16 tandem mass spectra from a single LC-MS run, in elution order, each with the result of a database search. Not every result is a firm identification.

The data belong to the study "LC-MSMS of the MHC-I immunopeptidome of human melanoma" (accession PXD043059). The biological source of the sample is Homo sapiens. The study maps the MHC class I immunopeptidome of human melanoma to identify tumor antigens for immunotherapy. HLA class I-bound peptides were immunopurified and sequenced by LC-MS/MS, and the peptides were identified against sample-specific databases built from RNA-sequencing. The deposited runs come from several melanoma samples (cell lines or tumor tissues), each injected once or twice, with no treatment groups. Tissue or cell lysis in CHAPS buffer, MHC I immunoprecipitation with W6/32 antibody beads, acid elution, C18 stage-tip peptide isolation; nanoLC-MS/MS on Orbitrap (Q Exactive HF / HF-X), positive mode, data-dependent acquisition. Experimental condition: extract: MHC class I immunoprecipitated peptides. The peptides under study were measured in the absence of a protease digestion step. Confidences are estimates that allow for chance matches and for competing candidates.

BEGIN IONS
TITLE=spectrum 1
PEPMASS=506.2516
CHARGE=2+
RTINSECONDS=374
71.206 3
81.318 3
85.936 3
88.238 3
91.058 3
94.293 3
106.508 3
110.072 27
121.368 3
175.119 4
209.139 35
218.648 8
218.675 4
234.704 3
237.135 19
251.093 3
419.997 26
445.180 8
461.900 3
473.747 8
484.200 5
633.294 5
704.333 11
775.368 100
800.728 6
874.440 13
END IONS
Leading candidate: HVAAGSGQER (90%)
Identified fragments: 110.072 (imm H); 175.119 (y1+); 209.139 (a2+); 237.135 (b2+); 633.294 (y6+); 704.333 (y7+); 775.368 (y8+); 874.440 (y9+)

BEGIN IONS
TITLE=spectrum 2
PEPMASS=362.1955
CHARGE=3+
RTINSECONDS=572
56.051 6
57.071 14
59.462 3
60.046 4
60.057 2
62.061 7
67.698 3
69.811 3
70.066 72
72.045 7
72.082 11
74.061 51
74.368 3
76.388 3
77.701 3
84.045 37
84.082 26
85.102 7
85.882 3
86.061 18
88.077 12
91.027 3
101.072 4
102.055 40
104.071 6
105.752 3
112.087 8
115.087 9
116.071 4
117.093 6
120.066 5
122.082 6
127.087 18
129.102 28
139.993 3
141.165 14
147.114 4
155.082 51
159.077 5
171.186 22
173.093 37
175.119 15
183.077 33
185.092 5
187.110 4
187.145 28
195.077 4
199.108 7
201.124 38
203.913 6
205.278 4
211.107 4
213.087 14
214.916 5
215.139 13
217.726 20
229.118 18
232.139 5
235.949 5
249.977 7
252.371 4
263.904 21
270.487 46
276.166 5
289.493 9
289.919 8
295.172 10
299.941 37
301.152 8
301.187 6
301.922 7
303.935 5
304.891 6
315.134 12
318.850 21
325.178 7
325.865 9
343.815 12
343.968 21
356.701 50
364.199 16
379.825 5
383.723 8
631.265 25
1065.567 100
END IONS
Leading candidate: no peptide assigned

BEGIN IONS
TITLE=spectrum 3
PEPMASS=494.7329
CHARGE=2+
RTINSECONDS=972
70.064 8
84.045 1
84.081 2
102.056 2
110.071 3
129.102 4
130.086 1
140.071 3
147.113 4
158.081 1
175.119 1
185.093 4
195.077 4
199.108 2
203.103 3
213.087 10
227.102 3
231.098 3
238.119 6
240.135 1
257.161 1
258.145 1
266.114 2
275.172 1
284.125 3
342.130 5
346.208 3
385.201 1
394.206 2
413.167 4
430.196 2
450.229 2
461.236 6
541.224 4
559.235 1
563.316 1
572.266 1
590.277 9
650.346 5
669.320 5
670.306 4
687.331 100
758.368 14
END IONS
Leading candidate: ETAPEDAQK (99%)
Identified fragments: 70.064 (imm P); 84.045 (imm E-H2O); 84.081 (imm K-NH3); 102.056 (a1+); 129.102 (y1-H2O+); 130.086 (y1-NH3+); 147.113 (y1+); 199.108 (internal PE-CO); 203.103 (a2+); 213.087 (b2-H2O+); 227.102 (internal PE); 231.098 (b2+); 257.161 (y2-H2O+); 258.145 (y2-NH3+); 275.172 (y2+); 284.125 (b3-H2O+); 342.130 (internal PED); 346.208 (y3+); 413.167 (internal APED); 461.236 (y4+); 541.224 (internal PEDAQ); 572.266 (y5-H2O+); 590.277 (y5+); 669.320 (y6-H2O+); 670.306 (y6-NH3+); 687.331 (y6+); 758.368 (y7+)

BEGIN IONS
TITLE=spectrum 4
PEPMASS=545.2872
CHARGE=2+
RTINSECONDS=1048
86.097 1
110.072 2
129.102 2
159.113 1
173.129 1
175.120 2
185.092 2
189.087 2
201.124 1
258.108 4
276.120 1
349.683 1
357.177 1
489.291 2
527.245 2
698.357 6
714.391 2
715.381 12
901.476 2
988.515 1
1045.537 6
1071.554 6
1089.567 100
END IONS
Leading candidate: TSSVPETRGR (98%)
Identified fragments: 175.120 (y1+); 189.087 (b2+); 258.108 (b3-H2O+); 276.120 (b3+); 349.683 (y6-NH3++); 357.177 (b4-H2O+); 489.291 (y4+); 698.357 (y6-NH3+); 715.381 (y6+); 901.476 (y8+); 988.515 (y9+); 1089.567 (p+)

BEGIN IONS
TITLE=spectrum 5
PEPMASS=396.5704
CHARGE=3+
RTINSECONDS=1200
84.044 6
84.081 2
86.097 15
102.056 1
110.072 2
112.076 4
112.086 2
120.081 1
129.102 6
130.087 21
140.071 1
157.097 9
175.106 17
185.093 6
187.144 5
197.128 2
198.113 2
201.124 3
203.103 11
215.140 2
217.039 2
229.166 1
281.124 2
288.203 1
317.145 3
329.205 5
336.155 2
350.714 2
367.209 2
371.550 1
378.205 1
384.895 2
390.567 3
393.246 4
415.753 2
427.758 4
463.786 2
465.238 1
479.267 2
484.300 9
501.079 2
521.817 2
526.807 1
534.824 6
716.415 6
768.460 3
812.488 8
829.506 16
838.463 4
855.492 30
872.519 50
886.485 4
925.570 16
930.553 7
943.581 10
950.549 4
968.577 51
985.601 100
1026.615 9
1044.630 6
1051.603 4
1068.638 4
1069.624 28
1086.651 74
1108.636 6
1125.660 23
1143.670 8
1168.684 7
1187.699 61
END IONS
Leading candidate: TTISGQRRLR (85%)
Identified fragments: 84.044 (imm Q-NH3); 86.097 (imm L/I); 112.086 (imm R-NH3); 175.106 (a2+); 185.093 (b2-H2O+); 187.144 (internal TI-CO); 197.128 (internal TI-H2O); 201.124 (internal IS); 203.103 (b2+); 215.140 (internal TI); 288.203 (y2+); 329.205 (y8+++); 390.567 (p-H2O+++); 393.246 (y6++); 427.758 (y7-H2O++); 484.300 (y8-H2O++); 534.824 (y9-H2O++); 768.460 (y6-NH3+); 855.492 (y7-NH3+); 872.519 (y7+); 968.577 (y8-NH3+); 985.601 (y8+); 1068.638 (y9-H2O+); 1069.624 (y9-NH3+); 1086.651 (y9+); 1187.699 (p+)

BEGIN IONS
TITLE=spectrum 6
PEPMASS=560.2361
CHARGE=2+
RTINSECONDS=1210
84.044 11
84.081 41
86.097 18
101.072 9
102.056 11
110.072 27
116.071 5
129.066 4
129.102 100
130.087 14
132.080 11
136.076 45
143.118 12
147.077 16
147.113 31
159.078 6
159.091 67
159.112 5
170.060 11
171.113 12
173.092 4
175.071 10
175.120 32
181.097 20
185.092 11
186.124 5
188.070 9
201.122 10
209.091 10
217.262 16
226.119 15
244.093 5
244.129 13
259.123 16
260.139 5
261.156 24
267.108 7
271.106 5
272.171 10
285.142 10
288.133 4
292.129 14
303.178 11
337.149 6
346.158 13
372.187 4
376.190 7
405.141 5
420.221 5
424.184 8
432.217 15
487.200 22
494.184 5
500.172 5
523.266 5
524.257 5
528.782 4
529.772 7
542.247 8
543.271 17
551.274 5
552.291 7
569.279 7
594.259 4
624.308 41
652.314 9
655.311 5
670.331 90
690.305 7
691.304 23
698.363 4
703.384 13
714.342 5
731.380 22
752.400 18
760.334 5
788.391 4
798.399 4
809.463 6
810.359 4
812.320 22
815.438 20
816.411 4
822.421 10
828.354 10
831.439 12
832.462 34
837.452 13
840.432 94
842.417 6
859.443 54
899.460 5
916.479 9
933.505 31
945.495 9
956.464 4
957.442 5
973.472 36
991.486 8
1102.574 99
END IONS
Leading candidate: unidentified

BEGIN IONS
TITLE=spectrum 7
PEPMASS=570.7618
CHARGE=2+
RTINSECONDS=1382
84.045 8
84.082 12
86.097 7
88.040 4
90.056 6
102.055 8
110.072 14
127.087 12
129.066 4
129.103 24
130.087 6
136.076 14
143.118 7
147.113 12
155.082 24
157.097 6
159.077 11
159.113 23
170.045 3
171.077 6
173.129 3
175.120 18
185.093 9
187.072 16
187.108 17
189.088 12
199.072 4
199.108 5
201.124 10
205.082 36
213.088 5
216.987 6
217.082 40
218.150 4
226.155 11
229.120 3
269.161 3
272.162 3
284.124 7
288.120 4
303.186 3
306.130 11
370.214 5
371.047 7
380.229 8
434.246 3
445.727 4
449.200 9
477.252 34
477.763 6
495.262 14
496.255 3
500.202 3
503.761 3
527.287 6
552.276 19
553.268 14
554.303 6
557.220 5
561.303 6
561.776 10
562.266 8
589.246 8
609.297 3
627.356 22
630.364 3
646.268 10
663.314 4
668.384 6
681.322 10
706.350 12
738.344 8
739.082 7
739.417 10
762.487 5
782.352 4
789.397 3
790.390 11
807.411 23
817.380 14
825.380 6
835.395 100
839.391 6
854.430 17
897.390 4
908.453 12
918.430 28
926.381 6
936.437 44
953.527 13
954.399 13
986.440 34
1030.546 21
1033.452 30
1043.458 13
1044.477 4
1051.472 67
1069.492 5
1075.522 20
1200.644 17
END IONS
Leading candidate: PGPKDGPGETDA (98%)
Identified fragments: 84.045 (imm E-H2O); 84.082 (imm K-NH3); 88.040 (imm D); 90.056 (y1+); 102.055 (imm E); 127.087 (a2+); 155.082 (b2+); 187.072 (y2-H2O+); 189.088 (internal TD-CO); 199.072 (internal TD-H2O); 205.082 (y2+); 217.082 (internal TD); 226.155 (internal PK); 284.124 (internal PGE); 288.120 (y3-H2O+); 306.130 (y3+); 380.229 (b4+); 477.252 (b5-H2O+); 495.262 (b5+); 500.202 (internal PGETD); 552.276 (b6+); 589.246 (y6+); 646.268 (y7+); 706.350 (b8+); 817.380 (b9-H2O+); 835.395 (b9+); 908.453 (a10+); 918.430 (b10-H2O+); 936.437 (b10+); 986.440 (y10+); 1033.452 (b11-H2O+); 1043.458 (y11+); 1051.472 (b11+)

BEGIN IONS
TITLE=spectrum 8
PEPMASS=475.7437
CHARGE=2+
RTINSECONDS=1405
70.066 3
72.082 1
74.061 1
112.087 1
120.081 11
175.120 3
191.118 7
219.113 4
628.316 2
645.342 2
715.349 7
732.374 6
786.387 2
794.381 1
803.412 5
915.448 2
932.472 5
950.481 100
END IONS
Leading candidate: FASGGERAR (95%)
Identified fragments: 112.087 (imm R-NH3); 120.081 (imm F); 175.120 (y1+); 191.118 (a2+); 219.113 (b2+); 628.316 (y6-NH3+); 645.342 (y6+); 715.349 (y7-NH3+); 732.374 (y7+); 786.387 (y8-NH3+); 803.412 (y8+); 950.481 (p+)

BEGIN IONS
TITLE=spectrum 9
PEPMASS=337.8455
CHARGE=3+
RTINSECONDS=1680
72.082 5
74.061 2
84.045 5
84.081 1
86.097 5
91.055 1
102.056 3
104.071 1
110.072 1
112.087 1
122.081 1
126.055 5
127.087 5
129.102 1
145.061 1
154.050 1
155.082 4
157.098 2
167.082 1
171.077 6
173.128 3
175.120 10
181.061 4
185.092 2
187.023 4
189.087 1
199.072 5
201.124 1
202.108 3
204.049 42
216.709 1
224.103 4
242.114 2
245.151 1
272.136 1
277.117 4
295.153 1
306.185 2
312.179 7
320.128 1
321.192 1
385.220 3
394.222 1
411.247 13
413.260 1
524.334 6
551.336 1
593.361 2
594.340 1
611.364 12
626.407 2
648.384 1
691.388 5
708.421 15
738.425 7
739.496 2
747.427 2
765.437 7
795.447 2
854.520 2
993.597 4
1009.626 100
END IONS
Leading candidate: SESPSIVRH (65%); SESSPIVRH (10%)
Identified fragments, taking the likeliest candidate: 72.082 (imm V); 84.045 (imm E-H2O); 86.097 (imm L/I); 102.056 (imm E); 110.072 (imm H); 112.087 (imm R-NH3); 189.087 (a2+); 199.072 (b2-H2O+); 295.153 (y2-NH3+); 306.185 (y5++); 312.179 (y2+); 394.222 (y3-NH3+); 411.247 (y3+); 524.334 (y4+); 593.361 (y5-H2O+); 594.340 (y5-NH3+); 611.364 (y5+); 691.388 (y6-NH3+); 708.421 (y6+); 795.447 (y7+)

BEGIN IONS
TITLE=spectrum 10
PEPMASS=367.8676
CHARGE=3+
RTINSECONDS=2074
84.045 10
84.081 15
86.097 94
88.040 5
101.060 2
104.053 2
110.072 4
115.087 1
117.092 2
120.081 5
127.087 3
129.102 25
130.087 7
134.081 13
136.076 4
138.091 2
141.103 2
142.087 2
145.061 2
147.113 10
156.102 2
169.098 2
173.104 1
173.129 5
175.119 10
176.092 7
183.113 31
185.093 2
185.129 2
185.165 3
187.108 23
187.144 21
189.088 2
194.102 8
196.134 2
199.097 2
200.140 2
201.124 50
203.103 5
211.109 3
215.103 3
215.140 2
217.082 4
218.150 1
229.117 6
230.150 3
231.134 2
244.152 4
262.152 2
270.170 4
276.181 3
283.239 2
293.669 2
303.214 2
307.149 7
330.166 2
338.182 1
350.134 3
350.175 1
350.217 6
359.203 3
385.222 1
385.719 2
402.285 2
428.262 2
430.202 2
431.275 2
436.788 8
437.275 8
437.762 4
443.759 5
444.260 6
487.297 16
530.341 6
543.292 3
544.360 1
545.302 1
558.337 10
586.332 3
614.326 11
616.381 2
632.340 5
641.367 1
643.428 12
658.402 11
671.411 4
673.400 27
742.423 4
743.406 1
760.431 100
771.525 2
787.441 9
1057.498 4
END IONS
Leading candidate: DVTDIAPSRK (65%)
Identified fragments: 84.081 (imm K-NH3); 86.097 (imm L/I); 88.040 (a1+); 129.102 (y1-H2O+); 130.087 (y1-NH3+); 147.113 (y1+); 187.108 (a2+); 215.103 (b2+); 244.152 (y4++); 303.214 (y2+); 330.166 (internal TDI); 487.297 (y4+); 558.337 (y5+); 671.411 (y6+)
Another precursor seems to contribute: TIVENIQKR (3+), giving 175.119 (y1+); 215.140 (b2+); 431.275 (y3+); 544.360 (y4+); 658.402 (y5+); 787.441 (y6+)

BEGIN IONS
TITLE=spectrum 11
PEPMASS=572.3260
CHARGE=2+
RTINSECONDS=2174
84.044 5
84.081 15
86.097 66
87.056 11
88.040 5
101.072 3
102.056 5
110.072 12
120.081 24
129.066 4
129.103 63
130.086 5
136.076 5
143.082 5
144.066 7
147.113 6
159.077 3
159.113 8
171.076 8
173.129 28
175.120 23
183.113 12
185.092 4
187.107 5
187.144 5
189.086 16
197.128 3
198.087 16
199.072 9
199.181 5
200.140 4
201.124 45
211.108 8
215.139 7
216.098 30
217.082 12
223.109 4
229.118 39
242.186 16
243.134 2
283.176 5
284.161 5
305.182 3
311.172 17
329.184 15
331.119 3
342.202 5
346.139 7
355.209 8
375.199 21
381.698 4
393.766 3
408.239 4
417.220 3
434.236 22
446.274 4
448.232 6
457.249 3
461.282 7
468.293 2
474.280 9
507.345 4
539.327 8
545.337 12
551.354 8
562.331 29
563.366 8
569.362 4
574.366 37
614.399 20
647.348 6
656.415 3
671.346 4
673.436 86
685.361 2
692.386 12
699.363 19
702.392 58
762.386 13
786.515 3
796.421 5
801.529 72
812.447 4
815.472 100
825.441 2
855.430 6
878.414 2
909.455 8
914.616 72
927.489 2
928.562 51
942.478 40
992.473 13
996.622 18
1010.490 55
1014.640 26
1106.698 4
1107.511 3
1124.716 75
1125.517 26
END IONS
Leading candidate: NTIIEVNGKR (50%)
Identified fragments: 84.044 (imm E-H2O); 84.081 (imm K-NH3); 86.097 (imm L/I); 87.056 (a1+); 102.056 (imm E); 175.120 (y1+); 198.087 (b2-H2O+); 199.072 (b2-NH3+); 216.098 (b2+); 311.172 (b3-H2O+); 329.184 (b3+); 342.202 (internal IEV); 408.239 (y7++); 457.249 (y4-NH3+); 474.280 (y4+); 685.361 (y6-NH3+); 702.392 (y6+); 815.472 (y7+); 928.562 (y8+)

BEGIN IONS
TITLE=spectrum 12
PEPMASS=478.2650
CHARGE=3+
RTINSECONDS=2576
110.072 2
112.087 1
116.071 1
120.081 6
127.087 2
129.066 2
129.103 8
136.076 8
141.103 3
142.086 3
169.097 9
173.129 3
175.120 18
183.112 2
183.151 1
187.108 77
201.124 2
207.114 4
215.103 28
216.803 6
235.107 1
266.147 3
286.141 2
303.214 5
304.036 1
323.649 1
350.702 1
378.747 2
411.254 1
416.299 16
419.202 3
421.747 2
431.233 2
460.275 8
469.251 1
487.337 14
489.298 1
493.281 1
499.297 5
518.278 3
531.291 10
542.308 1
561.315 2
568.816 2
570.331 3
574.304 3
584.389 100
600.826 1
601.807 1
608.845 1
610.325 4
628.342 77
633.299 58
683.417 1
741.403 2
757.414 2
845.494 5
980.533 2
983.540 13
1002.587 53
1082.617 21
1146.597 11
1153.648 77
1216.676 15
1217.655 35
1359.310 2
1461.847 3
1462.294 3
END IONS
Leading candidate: none found

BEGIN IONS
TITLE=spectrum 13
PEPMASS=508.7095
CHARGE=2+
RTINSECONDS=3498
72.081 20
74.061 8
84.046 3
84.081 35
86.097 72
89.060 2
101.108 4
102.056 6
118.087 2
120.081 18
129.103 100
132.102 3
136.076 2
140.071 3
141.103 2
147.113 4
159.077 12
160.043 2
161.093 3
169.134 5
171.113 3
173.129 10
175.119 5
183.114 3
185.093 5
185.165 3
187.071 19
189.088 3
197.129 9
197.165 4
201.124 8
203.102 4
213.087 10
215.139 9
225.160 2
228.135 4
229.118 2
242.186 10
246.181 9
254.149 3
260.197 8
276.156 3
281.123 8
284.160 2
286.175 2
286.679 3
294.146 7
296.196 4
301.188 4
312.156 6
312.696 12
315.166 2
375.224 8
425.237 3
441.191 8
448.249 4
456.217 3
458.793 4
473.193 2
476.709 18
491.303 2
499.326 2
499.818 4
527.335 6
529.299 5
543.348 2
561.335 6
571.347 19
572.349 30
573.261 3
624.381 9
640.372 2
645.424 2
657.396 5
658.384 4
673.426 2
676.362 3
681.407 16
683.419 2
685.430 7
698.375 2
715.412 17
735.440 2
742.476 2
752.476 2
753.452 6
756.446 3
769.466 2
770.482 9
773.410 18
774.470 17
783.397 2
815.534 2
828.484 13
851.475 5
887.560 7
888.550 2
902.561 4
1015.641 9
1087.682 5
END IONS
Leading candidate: no confident match

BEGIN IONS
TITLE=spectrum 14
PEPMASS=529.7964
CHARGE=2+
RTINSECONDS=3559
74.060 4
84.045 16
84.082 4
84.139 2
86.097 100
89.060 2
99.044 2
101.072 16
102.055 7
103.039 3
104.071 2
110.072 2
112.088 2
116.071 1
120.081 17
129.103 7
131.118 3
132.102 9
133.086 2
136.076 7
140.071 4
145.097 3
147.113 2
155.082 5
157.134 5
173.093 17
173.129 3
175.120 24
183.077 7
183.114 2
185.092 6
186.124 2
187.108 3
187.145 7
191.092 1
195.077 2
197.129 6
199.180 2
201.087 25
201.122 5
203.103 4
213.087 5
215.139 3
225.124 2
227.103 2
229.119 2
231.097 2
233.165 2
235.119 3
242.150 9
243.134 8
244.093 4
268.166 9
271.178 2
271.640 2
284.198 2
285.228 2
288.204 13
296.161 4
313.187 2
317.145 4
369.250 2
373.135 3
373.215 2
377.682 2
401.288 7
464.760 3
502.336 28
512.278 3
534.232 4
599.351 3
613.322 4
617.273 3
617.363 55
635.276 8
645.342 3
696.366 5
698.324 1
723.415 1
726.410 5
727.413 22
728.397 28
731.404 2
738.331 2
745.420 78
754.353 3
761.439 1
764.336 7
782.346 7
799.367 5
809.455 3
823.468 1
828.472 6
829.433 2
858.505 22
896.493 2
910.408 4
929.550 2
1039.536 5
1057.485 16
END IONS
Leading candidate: EAIQDTILR (99%)
Identified fragments: 74.060 (imm T); 84.045 (imm E-H2O); 86.097 (imm L/I); 101.072 (imm Q); 102.055 (a1+); 112.088 (imm R-NH3); 173.093 (a2+); 175.120 (y1+); 183.077 (b2-H2O+); 187.145 (internal TI-CO); 197.129 (internal TI-H2O); 201.087 (b2+); 215.139 (internal TI); 242.150 (internal IQ); 244.093 (internal QD); 271.178 (y2-NH3+); 288.204 (y2+); 296.161 (b3-H2O+); 313.187 (internal AIQ); 373.215 (y6++); 401.288 (y3+); 502.336 (y4+); 599.351 (y5-H2O+); 617.363 (y5+); 727.413 (y6-H2O+); 728.397 (y6-NH3+); 745.420 (y6+); 858.505 (y7+); 929.550 (y8+)

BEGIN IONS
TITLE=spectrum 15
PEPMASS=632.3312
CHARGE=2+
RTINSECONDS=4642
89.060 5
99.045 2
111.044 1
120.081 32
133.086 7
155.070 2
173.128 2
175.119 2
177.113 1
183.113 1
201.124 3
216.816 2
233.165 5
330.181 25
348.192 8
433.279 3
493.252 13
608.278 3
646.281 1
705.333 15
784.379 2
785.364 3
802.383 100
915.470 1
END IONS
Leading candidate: unknown

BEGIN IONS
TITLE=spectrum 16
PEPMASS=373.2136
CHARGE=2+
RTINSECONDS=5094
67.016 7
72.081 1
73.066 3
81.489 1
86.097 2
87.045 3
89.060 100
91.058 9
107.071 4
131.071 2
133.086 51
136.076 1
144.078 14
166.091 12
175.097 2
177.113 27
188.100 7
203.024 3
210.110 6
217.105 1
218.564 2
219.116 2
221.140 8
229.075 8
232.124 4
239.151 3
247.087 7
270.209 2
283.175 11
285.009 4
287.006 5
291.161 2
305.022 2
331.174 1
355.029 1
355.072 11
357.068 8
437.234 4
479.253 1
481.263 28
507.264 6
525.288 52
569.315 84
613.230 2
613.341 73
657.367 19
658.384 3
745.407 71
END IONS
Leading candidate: no peptide assigned